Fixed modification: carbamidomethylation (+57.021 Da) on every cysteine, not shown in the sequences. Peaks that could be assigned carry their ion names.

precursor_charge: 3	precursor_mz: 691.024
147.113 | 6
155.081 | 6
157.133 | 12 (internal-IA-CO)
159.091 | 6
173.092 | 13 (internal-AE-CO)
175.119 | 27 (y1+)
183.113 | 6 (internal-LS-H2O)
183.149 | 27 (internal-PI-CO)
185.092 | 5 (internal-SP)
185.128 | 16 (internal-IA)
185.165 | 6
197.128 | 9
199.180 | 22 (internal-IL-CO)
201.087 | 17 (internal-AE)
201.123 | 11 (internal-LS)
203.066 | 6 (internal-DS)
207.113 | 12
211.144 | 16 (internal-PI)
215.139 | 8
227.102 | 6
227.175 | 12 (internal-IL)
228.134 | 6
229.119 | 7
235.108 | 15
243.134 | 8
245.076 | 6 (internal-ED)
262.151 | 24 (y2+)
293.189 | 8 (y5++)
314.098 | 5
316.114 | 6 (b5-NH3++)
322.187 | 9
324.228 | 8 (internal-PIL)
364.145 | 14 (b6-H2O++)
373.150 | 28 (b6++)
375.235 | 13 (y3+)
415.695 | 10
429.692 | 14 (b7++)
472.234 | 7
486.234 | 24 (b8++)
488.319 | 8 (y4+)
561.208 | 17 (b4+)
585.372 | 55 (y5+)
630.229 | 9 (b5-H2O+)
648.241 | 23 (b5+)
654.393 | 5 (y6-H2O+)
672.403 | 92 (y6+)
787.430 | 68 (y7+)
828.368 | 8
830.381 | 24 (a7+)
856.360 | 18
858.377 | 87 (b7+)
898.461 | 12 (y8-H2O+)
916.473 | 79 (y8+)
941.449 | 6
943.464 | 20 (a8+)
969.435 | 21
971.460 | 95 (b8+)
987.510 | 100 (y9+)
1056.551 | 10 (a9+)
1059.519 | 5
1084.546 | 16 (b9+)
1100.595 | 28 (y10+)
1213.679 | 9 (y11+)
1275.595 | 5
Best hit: ERCDSPILIAEDSPLLSR (99%)
Chemical formula: C87H147N25O31S
Theoretical neutral mass: 2070.0416 Da
Explained intensity: 85%
Backbone bonds with an ion: 14 of 17
Protein match: Stage 0 sporulation protein A homolog (cheV, C7G6V9)
Measured neutral mass: 2070.050 Da
Residues whose order the peaks leave open: E1-D4

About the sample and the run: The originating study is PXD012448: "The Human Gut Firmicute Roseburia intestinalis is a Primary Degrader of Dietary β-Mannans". The sample comes from Roseburia intestinalis L1-82. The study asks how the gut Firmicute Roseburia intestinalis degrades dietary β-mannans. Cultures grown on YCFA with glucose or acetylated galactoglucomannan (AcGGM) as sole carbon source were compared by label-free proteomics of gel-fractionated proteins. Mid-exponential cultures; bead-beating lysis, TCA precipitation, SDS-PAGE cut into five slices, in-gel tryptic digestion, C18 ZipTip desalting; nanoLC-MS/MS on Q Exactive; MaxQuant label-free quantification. Sample conditions: strain: L1-82; genome: PRJNA30005; medium: YCFA with 0.5% acetylated galactoglucomannan; time: mid-exponential phase. The digest was prepared with trypsin. The fragmentation method was HCD, and the measurements were made on Q Exactive.